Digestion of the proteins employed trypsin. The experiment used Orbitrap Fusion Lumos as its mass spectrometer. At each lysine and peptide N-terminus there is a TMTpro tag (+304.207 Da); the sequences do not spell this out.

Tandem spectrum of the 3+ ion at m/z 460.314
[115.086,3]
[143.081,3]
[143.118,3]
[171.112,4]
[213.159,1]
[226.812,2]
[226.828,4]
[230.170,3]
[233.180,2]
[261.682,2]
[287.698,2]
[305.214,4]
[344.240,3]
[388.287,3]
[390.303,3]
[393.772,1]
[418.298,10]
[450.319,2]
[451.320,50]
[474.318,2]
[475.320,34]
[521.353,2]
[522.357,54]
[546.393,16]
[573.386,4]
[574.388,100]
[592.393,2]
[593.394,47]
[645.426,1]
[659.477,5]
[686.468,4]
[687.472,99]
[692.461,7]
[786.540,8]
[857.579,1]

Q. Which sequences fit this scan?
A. IGVLVAAK (confident, 99%)

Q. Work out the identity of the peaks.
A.
451.320	y1
522.357	y2
261.682	y2++
593.394	y3
692.461	y4
418.298	b1
475.320	b2
574.388	b3
687.472	b4
786.540	b5
857.579	b6
390.303	a1
546.393	a3
659.477	a4
115.086	internal AA-CO
143.081	internal AA
143.118	internal VA-CO
171.112	internal VA
213.159	internal VL
305.214	cleaved tag

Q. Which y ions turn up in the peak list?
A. y1, y2, y3 and y4.